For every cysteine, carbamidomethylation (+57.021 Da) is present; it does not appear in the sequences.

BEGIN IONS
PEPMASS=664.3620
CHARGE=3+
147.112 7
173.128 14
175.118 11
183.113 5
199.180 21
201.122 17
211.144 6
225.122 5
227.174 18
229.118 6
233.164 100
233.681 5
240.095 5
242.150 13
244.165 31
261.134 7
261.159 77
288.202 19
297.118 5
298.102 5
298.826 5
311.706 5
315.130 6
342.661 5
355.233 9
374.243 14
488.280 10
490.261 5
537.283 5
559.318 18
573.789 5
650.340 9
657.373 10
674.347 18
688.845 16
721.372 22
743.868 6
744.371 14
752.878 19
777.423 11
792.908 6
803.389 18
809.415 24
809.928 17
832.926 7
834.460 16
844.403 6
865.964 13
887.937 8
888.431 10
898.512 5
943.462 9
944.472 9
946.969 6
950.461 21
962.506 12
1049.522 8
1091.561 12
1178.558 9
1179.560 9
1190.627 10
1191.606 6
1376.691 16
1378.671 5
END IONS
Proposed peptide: FLILQGEVEQIAMM[+15.9949]KPK (confidence 0.60); alternatively FLILQGEVEQIAM[+15.9949]MKPK (confidence 0.40)
These differ only in where the modification sits.
From protein: Structural maintenance of chromosomes protein 4 (SMC4, Q9NTJ3)
Location: 225-241
Precursor neutral mass: 1990.064 Da
Interpreted peaks for the first candidate: 233.164 a2; 261.159 b2; 244.165 y2; 809.415 y14^2; 721.372 y6; 199.180 internal-LI-28; 752.878 y13^2; 227.174 internal-LI; 201.122 internal-EV-28; 809.928 y14^2 M+1; 834.460 y7; 688.845 y12^2; 1376.691 y12; 374.243 b3; 744.371 y13-17^2; 242.150 internal-LQ; 865.964 y15^2; 1091.561 y9; 962.506 y8; 777.423 y14-64^2; 657.373 y6-64; 1190.627 y10; 355.233 y3-17; 650.340 y5; 147.112 y1; 315.130 internal-QGE; 229.118 internal-EV; 743.868 y13-18^2; 297.118 internal-QGE-18; 898.512 y8-64; 537.283 y9-18^2

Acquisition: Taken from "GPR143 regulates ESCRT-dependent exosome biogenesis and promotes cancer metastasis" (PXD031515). The sample originates from Homo sapiens. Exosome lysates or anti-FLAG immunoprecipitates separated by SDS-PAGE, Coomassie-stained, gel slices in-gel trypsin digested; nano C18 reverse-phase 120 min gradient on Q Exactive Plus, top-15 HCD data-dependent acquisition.